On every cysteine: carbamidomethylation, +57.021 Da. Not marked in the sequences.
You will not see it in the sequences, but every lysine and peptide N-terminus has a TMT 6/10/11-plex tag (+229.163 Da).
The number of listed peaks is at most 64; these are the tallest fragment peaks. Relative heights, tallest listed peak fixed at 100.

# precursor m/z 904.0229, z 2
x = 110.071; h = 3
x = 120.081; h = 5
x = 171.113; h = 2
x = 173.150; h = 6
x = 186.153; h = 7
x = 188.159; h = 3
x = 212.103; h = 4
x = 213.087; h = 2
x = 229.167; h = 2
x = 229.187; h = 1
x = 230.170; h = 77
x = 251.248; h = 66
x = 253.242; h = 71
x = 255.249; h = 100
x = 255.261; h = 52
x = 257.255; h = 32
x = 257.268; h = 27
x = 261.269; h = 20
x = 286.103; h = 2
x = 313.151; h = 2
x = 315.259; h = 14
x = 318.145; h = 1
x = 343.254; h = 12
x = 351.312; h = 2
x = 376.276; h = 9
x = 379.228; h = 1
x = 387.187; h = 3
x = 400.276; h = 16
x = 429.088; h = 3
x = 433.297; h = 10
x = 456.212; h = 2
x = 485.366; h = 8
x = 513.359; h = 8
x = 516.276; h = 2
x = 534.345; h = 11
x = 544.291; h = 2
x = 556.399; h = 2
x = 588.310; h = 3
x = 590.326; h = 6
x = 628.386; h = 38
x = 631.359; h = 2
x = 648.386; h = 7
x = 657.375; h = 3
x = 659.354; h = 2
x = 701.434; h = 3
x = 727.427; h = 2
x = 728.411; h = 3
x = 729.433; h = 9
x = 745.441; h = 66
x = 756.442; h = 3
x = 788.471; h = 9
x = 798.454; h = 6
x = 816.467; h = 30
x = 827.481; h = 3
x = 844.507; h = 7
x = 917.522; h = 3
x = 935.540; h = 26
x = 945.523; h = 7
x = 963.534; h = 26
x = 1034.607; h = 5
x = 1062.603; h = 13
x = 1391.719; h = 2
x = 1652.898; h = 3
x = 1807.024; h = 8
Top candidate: LGLDTSFVPNTGK (prob. 99%)
Monoisotopic mass: 1806.0293 Da | Mass error: +1.1 ppm | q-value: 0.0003 | From protein: Non-selective voltage-gated ion channel VDAC3 (A0A3Q2EEF7) | Position in protein: 136-148 | Protein's organism: Cyprinodon variegatus | Order not fixed by the main ion series: none
Peak labels:
376.28  y1 +K
433.30  y2 +G
534.35  y3 +T
648.39  y4 +N
745.44  y5 +P
844.51  y6 +V
590.33  y9++ +TSF
343.25  b1 +L
400.28  b2 +G
513.36  b3 +L
628.39  b4 +D
729.43  b5 +T
816.47  b6 +S
963.53  b7 +F
1062.60  b8 +V
631.36  y4-NH3
727.43  y5-H2O
728.41  y5-NH3
827.48  y6-NH3
798.45  b6-H2O
945.52  b7-H2O
315.26  a1
485.37  a3
788.47  a6
935.54  a7
1034.61  a8
1807.02  p
313.15  PNT internal
387.19  GLDT internal
120.08  F immonium
230.17  whole tag

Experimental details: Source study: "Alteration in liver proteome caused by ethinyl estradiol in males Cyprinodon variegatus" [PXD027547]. The sample is from Cyprinodon variegatus. Proteolytic enzyme: trypsin. Source instrument: LTQ Orbitrap Elite.